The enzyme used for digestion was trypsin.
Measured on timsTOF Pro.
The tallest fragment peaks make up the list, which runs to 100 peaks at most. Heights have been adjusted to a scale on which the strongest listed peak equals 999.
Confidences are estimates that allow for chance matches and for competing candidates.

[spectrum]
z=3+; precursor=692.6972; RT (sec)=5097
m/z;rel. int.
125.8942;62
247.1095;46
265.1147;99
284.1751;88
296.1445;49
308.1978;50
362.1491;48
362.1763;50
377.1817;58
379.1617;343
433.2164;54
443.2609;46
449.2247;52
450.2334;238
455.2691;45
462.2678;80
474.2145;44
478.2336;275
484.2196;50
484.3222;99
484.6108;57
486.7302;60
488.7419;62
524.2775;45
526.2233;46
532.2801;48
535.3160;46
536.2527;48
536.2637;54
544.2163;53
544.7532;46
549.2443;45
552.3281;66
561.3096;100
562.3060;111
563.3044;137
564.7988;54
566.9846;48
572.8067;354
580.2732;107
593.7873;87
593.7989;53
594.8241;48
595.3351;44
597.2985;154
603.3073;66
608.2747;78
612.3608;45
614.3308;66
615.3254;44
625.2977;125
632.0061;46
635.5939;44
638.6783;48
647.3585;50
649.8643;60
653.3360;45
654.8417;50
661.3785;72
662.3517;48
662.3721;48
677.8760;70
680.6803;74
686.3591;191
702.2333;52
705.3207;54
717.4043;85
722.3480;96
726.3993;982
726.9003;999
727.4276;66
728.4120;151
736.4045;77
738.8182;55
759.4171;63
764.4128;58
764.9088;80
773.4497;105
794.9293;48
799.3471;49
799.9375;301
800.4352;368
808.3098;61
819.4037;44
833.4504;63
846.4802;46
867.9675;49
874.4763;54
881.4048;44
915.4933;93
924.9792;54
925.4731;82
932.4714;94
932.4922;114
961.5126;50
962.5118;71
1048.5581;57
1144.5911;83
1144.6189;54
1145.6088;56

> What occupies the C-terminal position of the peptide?
Lysine, i.e. K.

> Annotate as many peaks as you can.
284.1751 (y2 +HK), 524.2775 (y9^2), 1144.5911 (y10 +P), 572.8067 (y10^2), 677.8760 (y12^2 +PL), 726.3993 (y13^2 +P), 799.9375 (y14^2 +F), 265.1147 (b2 +YT), 379.1617 (b3 +N), 478.2336 (b4 +V), 625.2977 (b5 +F), 722.3480 (b6 +P), 819.4037 (b7 +P), 932.4922 (b8 +L), 717.4043 (y13-H2O^2), 247.1095 (b2-H2O), 608.2747 (b5-NH3), 705.3207 (b6-NH3), 450.2334 (a4), 308.1978 (int PPL), 455.2691 (int FPPL), 532.2801 (int PSSFL), 726.9003 (y13^2 isotope), 800.4352 (y14^2 isotope)

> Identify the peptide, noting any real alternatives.
YTNVFPPLPSSFLTDLHK [near certain]

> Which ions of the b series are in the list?
b2, b3, b4, b5, b6, b7 and b8.

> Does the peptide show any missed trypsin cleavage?
Zero missed sites.